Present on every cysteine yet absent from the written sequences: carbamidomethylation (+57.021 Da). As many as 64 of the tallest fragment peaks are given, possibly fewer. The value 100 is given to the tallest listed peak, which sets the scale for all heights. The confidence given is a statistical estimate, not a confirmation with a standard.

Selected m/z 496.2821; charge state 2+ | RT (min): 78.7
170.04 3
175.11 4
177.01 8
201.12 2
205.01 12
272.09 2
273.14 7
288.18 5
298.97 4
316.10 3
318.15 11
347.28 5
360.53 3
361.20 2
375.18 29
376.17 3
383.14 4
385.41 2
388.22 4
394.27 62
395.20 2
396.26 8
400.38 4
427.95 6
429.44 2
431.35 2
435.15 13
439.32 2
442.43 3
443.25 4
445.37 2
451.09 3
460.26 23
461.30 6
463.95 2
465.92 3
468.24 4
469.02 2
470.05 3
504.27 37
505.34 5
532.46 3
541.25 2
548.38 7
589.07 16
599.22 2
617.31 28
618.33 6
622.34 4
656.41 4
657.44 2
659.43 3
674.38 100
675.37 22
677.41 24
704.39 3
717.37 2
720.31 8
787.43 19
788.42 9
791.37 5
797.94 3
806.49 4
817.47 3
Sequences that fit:
1) GFIGLESLR (prob. 99%)
Chemical formula: C45H74N12O13 | Matched intensity: 65% | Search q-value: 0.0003 | From protein: Probable endonuclease 4 (nfo, Q601Y6) | Residues: 231-239 | Organism: Mesomycoplasma hyopneumoniae | Order taken from the database: G1-F2, G4-L5, E6-S7
Fragment matches: y1 (175.11), y2 (288.18), y4 (504.27), y6 (674.38), y7 (787.43), y7++ (394.27), b2 (205.01), b3 (318.15), b7 (704.39), b8 (817.47), y6-H2O (656.41), a2 (177.01), a5 (460.26), y3 or b4 (375.18), y5 or b6 (617.31), y4 13C (505.34), y6 13C (675.37), y7 13C (788.42)

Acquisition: Organisms in this study: Mesomycoplasma hyopneumoniae 232 and Mycoplasma feriruminatoris. Experimental condition: strain: 232; material: cells; medium: Hayflick medium without glucose with 0.5% sodium pyruvate; time: 48 h growth. enzyme=trypsin. For these measurements the instrument was LTQ Orbitrap Velos and fragmentation was done by CID. Fragment masses are of low resolution, good to about 0.5 m/z.